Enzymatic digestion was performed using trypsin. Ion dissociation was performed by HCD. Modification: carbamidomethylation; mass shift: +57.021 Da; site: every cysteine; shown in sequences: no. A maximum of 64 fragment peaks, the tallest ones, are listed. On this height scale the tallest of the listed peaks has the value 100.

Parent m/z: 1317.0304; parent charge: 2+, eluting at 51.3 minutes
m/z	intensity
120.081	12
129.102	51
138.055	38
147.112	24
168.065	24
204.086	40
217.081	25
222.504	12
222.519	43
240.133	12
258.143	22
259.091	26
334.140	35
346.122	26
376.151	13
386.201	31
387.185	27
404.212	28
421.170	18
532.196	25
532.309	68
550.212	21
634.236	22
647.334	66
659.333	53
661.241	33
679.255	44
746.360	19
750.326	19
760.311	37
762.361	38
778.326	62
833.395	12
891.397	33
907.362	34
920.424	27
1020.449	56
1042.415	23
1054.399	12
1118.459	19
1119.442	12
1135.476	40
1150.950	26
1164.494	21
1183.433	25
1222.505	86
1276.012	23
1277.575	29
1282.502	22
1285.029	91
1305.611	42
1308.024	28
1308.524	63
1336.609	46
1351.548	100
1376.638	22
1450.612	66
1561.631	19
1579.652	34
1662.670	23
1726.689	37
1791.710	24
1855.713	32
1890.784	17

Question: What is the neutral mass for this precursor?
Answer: Taking the proton mass 1.00728 off the m/z and then multiplying by 2 gives 2632.046 Da.

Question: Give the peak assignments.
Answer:
mz,ion
120.081,immonium F
129.102,y1-H2O+
147.112,y1+
217.081,internal-ES
258.143,y2-H2O+
259.091,internal-EE
334.140,b3+
346.122,internal-ESE
376.151,internal-VEM[Oxidation]
386.201,y3-H2O+
387.185,y3-NH3+
404.212,y3+
421.170,b4+
532.196,b5-H2O+
532.309,y4+
550.212,b5+
647.334,y5+
661.241,b6-H2O+
679.255,b6+
750.326,a7+
760.311,b7-H2O+
762.361,y6+
778.326,b7+
891.397,y7+
907.362,b8+
1020.449,y8+
1042.415,y17++
1054.399,b9+
1118.459,y9-NH3+
1119.442,b10-CH4SO+
1135.476,y9+
1183.433,b10+
1222.505,y10+
1282.502,b11+
1285.029,p-CH4SO++
1308.024,p-H2O++
1308.524,p-NH3++
1351.548,y11+
1450.612,y12+
1561.631,y13-H2O+
1579.652,y13+
1726.689,y14+
1855.713,y15+

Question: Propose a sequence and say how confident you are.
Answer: FGESEEVEM[Oxidation]EVESDEEDDKQEK, probability 0.99

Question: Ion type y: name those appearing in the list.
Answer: y1, y3, y4, y5, y6, y7, y8, y9, y10, y11, y12, y13, y14, y15 and y17.